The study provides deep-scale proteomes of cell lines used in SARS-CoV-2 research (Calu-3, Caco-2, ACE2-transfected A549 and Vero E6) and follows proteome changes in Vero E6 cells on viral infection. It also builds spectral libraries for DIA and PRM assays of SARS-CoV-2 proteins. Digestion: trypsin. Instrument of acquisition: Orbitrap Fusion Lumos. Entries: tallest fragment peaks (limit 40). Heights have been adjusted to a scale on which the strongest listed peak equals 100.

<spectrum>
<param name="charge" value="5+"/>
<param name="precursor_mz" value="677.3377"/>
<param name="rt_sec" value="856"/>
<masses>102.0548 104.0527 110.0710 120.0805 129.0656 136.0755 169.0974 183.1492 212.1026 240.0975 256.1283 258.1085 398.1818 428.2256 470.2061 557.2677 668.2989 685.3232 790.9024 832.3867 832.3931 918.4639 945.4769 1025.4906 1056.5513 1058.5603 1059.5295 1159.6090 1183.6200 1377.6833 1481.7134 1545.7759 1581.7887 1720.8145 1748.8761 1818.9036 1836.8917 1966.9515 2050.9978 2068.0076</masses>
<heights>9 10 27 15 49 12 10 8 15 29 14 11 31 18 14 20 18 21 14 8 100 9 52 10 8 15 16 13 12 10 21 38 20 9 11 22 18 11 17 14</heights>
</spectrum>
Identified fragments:
y7: 832.39
y8: 945.48
y14: 1545.78
int PYH: 398.18
b2-H2O: 240.10
imm(H): 110.07
y6: 685.32
y5: 557.27
y6-NH3: 668.30
y4: 428.23
imm(F): 120.08
y9: 1058.56
int PAS: 256.13
y10: 1159.61
imm(Y): 136.08
b2: 258.11
y12: 1377.68
imm(M): 104.05
int PA: 169.10
b14-H2O: 1720.81
a1: 102.05
Likeliest peptide: EQPYHPPDIKPLYC[+57.0215]VPASMTLLFQESGHK
Assignment confidence: high
Modifications: carbamidomethylation on C14 | Elemental formula: C154H232N38O44S2 | Precursor error: -0.1 ppm | Cleavages seen: 10 of 28 | Observed mass: 3381.652 Da | Residues the ladder does not order: E1-Q2, P3-V15, P16-A17, S18-M19, S26-K29